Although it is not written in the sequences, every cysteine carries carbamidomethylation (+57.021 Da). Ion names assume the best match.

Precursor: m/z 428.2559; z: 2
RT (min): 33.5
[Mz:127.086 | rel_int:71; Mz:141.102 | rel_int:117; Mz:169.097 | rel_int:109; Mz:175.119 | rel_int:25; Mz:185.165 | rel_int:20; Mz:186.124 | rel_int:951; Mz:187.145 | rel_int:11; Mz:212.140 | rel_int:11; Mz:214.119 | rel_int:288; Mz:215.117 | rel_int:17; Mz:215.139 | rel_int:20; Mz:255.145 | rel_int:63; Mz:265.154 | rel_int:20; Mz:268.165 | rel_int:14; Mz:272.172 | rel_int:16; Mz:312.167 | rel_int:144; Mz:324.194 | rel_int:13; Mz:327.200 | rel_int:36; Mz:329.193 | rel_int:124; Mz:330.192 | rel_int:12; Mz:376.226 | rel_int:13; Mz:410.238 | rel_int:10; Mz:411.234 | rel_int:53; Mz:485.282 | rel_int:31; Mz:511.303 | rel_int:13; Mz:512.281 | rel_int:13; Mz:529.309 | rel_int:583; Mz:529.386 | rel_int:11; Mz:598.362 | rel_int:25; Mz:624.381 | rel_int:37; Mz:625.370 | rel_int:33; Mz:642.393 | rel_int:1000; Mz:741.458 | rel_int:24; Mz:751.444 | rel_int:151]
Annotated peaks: [(642.393, "y(6)"), (186.124, "a(2)"), (529.309, "y(5)"), (214.119, "b(2)"), (312.167, "y(3)-NH3"), (329.193, "y(3)"), (255.145, "y(2)-NH3"), (411.234, "y(4)-NH3"), (624.381, "y(6)-H2O"), (327.200, "b(3)"), (625.370, "y(6)-NH3"), (175.119, "y(1)"), (741.458, "y(7)"), (215.139, "int IT"), (272.172, "y(2)"), (512.281, "y(5)-NH3"), (511.303, "y(5)-H2O"), (187.145, "int IT-CO"), (410.238, "b(4)-H2O")]
Ranking:
1. NVITVGPR (prob. 99%)
Elemental formula: C37H66N12O11
Error: -0.2 ppm
Share of listed intensity explained: 84%
Species: Homo sapiens
Peptide ends: one end was not made by the enzyme
Order not shown by the fragments: T4-V5

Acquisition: This one is from Homo sapiens. The study compares the secreted proteome of human bone marrow mesenchymal stromal cells with that of leukocyte- and platelet-rich fibrin, an established growth-factor therapy, in the context of wound healing and regeneration. Conditioned media from three donors per group were analysed by label-free quantitative proteomics, with an additional pooled sample per group. Recorded for this sample: material: L-PRF conditioned medium; extract: conditioned medium, 3 kDa ultrafiltration. Protein cleavage by trypsin. The mass spectrometer used was LTQ Orbitrap Elite, with HCD as the fragmentation method.